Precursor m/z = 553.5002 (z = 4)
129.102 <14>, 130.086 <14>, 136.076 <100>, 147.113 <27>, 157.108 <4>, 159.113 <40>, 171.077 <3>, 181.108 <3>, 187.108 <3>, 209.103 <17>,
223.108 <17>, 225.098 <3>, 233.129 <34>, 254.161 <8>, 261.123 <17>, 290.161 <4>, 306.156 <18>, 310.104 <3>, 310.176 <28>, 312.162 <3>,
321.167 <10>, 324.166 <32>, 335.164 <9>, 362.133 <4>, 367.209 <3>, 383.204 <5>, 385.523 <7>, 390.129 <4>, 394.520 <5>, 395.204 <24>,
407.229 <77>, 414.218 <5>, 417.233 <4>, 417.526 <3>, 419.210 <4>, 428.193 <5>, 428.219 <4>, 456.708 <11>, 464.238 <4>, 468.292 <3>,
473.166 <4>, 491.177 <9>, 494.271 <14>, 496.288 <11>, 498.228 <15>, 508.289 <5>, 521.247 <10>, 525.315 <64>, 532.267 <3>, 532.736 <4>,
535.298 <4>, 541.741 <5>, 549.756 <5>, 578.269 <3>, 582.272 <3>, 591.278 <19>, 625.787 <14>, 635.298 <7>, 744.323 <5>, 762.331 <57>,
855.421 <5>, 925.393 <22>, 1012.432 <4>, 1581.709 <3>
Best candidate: SVHAVHSHADGTSYD[-18.0106]EEPYK
Estimated confidence: 0.60
Not ruled out: SVHAVHSHADGTSYDE[-18.0106]EPYK, 0.15; SVHAVHSHADGTSYDEE[-18.0106]PYK, 0.15
The fragments leave the site open.
Source protein: Dolichyl-diphosphooligosaccharide--protein glycosyltransferase subunit WBP1 (WBP1, P33767); Species: Saccharomyces cerevisiae; Observed mass: 2209.972 Da
Fragment ions (top candidate): Y immonium (136.076), y3 (407.229), y6 (762.331), a2 (159.113), PY-CO internal (233.129), b3 (324.166), y2 (310.176), y1 (147.113), b4 (395.204), y7 (925.393), b12-H2O 2+ (591.278), b3-H2O (306.156), PY internal (261.123), HA internal (209.103), y1-H2O (129.102), b5 (494.271), y1-NH3 (130.086), b10 2+ (521.247), b11 2+ (549.756), y6-H2O (744.323), b8 (855.421), b8 2+ (428.219), y8 (1012.432), YD[-18.0106]E internal (390.129), b8-H2O 2+ (419.210), HS internal (225.098), HA-CO internal (181.108), b2 (187.108), a4 (367.209)

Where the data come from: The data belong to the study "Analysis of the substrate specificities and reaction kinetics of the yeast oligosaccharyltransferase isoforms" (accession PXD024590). Biological source: Saccharomyces cerevisiae. Conditions of this sample: strain: BY4742 derivative; material: purified oligosaccharyltransferase complex; genotype: OST3 complex only (ost6 deletion, OST3 overexpression, OST4-1D4 tag); extract: tryptic peptides, EndoH deglycosylated. Digestion: trypsin. Fragmentation: HCD; instrument: Q Exactive.